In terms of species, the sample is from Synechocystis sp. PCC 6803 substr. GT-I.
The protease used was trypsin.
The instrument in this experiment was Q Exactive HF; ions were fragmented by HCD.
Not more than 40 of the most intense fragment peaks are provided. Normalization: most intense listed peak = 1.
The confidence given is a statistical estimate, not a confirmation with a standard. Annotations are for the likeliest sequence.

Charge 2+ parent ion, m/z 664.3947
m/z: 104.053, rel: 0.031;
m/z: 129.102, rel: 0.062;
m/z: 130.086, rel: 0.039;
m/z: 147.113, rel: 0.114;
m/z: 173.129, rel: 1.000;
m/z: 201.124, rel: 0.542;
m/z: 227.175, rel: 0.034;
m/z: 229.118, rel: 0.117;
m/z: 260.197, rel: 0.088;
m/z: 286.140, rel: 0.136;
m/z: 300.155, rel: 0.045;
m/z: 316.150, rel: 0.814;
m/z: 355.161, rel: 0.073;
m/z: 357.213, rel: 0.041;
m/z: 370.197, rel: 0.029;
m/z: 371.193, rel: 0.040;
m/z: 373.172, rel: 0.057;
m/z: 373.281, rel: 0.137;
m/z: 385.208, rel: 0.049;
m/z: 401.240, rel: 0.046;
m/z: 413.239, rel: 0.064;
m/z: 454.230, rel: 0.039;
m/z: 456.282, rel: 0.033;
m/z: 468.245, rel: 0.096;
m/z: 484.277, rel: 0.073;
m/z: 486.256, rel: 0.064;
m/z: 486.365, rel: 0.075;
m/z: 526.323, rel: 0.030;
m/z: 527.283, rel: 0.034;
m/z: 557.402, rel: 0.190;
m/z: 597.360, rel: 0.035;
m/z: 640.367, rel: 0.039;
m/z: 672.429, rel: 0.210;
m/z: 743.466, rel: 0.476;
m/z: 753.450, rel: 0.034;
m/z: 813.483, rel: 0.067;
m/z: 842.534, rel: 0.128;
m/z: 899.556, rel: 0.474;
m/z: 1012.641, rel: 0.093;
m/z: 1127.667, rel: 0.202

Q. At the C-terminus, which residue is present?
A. Lysine, symbol K.

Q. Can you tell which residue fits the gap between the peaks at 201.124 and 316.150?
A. The residue matching the gap of 115.026 is aspartate (D), residue mass 115.027.

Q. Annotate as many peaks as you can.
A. y1-H2O (129.102); y1-NH3 (130.086); y1 (147.113); a2 (173.129); b2 (201.124); int IL (227.175); int ID (229.118); y2 (260.197); int DLG (286.140); int N[Deamidated]AI (300.155); b3 (316.150); int AN[Deamidated]AI (371.193); y3 (373.281); int DLGV (385.208); int N[Deamidated]AIL (413.239); b5-H2O (468.245); b5 (486.256); y4 (486.365); y5 (557.402); y6 (672.429); y7 (743.466); y8 (842.534); y9 (899.556); y10 (1012.641); y11 (1127.667)

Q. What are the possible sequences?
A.
* SIDLGVAN[Deamidated]AILIK - almost certain